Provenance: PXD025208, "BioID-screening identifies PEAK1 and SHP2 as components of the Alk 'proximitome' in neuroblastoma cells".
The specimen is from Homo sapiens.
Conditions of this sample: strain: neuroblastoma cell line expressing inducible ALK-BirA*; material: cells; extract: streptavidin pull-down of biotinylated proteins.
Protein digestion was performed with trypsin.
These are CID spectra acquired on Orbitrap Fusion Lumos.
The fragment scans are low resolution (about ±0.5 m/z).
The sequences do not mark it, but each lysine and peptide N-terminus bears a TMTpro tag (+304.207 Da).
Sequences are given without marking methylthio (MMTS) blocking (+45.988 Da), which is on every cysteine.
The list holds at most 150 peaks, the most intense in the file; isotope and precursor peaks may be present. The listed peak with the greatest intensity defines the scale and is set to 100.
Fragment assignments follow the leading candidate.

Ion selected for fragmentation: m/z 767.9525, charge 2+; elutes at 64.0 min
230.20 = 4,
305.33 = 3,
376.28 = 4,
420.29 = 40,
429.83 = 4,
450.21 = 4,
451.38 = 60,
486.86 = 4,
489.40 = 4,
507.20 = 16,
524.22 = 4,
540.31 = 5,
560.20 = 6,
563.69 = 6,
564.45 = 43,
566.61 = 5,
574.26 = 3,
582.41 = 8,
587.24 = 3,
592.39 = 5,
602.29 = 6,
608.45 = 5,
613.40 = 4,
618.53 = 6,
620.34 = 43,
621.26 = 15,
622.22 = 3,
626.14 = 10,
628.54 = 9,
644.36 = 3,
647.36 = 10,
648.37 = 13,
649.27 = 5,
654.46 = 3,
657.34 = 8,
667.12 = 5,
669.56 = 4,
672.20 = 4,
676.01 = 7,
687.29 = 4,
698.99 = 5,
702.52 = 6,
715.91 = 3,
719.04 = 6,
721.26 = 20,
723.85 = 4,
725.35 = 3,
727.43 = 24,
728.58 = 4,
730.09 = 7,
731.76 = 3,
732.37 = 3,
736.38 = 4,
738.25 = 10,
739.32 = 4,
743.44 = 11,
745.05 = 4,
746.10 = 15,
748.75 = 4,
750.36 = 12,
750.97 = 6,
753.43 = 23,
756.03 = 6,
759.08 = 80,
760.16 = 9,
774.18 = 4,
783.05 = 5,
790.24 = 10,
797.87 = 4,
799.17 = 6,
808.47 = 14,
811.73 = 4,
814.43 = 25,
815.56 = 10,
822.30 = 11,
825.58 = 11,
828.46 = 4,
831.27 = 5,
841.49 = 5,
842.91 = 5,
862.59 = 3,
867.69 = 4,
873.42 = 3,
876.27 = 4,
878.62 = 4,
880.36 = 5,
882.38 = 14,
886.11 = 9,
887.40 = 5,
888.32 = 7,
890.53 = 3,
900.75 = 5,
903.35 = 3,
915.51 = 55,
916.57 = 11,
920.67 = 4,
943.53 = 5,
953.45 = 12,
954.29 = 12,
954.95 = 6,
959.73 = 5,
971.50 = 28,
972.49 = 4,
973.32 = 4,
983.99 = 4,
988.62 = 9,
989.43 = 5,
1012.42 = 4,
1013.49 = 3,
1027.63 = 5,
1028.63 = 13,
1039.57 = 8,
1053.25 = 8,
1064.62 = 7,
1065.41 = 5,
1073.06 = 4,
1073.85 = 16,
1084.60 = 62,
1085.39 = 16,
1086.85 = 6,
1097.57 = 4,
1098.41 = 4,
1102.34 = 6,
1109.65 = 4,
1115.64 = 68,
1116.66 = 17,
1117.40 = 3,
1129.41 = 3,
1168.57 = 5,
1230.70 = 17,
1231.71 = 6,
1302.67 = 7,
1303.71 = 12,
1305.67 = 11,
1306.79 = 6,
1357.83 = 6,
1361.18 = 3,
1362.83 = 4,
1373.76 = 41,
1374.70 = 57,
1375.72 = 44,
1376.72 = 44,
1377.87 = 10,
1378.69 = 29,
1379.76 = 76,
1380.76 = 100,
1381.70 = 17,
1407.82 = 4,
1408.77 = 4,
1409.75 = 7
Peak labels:
| m/z | ion |
|---|---|
| 451.38 | y1 +K |
| 564.45 | y2 +L |
| 727.43 | y3 +Y |
| 814.43 | y4 +S |
| 915.51 | y5 +T |
| 1028.63 | y6 +I |
| 1115.64 | y7 +S |
| 420.29 | b1 +D |
| 507.20 | b2 +S |
| 620.34 | b3 +I |
| 721.26 | b4 +T |
| 808.47 | b5 +S |
| 971.50 | b6 +Y |
| 1084.60 | b7 +L |
| 602.29 | b3-H2O |
| 953.45 | b6-H2O |
| 592.39 | a3 |
| 759.08 | precursor-H2O++ |
| 621.26 | b3 M+1 |
| 728.58 | y3 M+1 |
| 815.56 | y4 M+1 |
| 916.57 | y5 M+1 |
| 972.49 | b6 M+1 |
| 1116.66 | y7 M+1 |
Proposed sequence: DSITSYLK
Match probability: 0.99
Formula: C57[13C]14H117N11[15N]4O21; Calculated mass: 1533.8900 Da; Intensity explained: 37%; Bonds covered: 7 of 7; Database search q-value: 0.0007; Precursor neutral mass: 1533.890 Da; Residues whose order the peaks leave open: none